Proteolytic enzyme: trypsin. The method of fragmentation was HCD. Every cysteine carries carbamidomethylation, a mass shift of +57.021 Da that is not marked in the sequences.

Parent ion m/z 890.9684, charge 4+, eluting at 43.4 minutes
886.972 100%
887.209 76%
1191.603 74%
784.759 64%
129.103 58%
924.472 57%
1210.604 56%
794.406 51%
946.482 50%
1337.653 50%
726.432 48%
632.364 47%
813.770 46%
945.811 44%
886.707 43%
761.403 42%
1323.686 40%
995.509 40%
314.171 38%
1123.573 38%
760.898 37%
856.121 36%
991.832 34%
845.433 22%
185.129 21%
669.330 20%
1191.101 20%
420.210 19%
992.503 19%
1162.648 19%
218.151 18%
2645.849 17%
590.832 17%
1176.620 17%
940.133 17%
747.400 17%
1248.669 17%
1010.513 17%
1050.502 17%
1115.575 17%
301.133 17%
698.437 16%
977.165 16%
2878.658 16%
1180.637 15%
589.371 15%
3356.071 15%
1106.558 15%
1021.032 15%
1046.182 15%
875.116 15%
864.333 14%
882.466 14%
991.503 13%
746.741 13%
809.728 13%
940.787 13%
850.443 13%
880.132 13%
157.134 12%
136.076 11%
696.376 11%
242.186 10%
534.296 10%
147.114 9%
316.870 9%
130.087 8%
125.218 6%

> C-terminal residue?
Residue: lysine (K).

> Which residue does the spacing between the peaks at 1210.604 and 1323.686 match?
With a residue mass of 113.084, leucine or isoleucine (L/I) matches the gap of 113.082.

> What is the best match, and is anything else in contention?
LALKYHPDKNPNEGEKFKQISQAYEVLSDAK
Probability: 0.99

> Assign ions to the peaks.
147.11 is y1; 218.15 is y2; 420.21 is y4; 632.36 is y6; 761.40 is y7; 924.47 is y8; 995.51 is y9; 1123.57 is y10; 1210.60 is y11; 1323.69 is y12; 1021.03 is y18²⁺; 1191.10 is y21²⁺; 794.41 is y21³⁺; 875.12 is y23³⁺; 945.81 is y25³⁺; 185.13 is b2; 589.37 is b5; 726.43 is b6; 1180.64 is b10; 590.83 is b10²⁺; 696.38 is b12²⁺; 760.90 is b13²⁺; 991.50 is b17²⁺; 746.74 is b19³⁺; 856.12 is b22³⁺; 977.17 is b25³⁺; 129.10 is y1-H2O; 130.09 is y1-NH3; 1106.56 is y10-NH3; 1162.65 is b10-H2O; 157.13 is a2; 698.44 is a6; 886.71 is parent-NH3⁴⁺; 242.19 is internal LK; 301.13 is internal YH; 136.08 is immonium Y

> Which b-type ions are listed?
b2, b5, b6, b10, b12, b13, b17, b19, b22 and b25.

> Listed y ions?
y1, y2, y4, y6, y7, y8, y9, y10, y11, y12, y18, y21, y23 and y25.